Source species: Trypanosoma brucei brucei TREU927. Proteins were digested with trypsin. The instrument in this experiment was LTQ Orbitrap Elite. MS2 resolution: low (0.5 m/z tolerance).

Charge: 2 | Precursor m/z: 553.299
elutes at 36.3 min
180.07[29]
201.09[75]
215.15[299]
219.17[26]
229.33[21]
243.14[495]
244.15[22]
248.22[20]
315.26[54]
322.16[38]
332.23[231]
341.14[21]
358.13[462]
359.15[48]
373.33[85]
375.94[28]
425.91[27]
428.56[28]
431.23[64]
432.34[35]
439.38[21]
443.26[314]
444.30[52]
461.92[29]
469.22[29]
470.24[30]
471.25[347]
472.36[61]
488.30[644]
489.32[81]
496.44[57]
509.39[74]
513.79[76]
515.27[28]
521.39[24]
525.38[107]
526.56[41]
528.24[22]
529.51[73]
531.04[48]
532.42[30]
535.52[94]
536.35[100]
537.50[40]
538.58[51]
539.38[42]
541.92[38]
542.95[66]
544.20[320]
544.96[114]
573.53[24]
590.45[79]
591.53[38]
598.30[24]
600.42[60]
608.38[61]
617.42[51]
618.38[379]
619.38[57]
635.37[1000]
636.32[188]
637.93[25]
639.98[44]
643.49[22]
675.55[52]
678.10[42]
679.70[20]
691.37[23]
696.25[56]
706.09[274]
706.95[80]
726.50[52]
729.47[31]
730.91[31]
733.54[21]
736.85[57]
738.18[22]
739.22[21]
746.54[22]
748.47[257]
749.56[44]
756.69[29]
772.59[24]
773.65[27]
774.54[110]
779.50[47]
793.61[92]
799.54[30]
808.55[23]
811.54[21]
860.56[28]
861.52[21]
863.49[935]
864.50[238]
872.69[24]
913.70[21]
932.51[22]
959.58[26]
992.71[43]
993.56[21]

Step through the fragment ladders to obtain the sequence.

The neutral mass calculated from the precursor m/z 553.299 and charge 2+ is 1104.583 Da.

y ions in order from the C-terminus, measured from water plus a proton (19.018):
y? 332.23: +313.21 = residues not identified by this step
y? 431.23: +99.00 = V
y? 488.30: +57.07 = G
y? 635.37: +147.07 = F
y? 748.47: +113.10 = L/I
y? 863.49: +115.02 = D
Step from the final y ion to the whole peptide (MH+): 242.10 = a gap (could be E + L/I, or K/Q + N, in either order)

b series, read from the N-terminus, starting from a proton (1.007):
b2 243.14: +242.13 = a gap (could be E + L/I, or K/Q + N, in either order)
b3 358.13: +114.99 = D
b4 471.25: +113.12 = L/I
b5 618.38: +147.13 = F
b? 774.54: +156.16 = a gap (could be R, or G + V, in either order)
b? 959.58: +185.04 = a gap (could be A + N, or G + K/Q, in either order)
From the end of the b ladder to the whole peptide (MH+, less water): 128.00 = K/Q

Putting the steps together: [242.13]DLFGV[185.04](K/Q). This is not a full sequence. L stands for leucine or isoleucine, which have the same mass.

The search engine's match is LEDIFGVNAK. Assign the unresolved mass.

The gap of 242.13 is LE, calculated 242.127.
The gap of 185.04 is NA, calculated 185.080.
Calculated mass 1104.582 Da; observed 1104.583 Da.

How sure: near certain, 99%
Interpreted peaks:
635.37: y6
863.49: y8
488.30: y5
243.14: b2
358.13: b3
618.38: b5
471.25: b4
544.20: precursor-H2O^2
443.26: a4
215.15: a2
748.47: y7
864.50: y8 13C
332.23: y3
636.32: y6 13C
774.54: b7
489.32: y5 13C
431.23: y4
472.36: b4 13C
600.42: b5-H2O
619.38: b5 13C
359.15: b3 13C
749.56: y7 13C
959.58: b9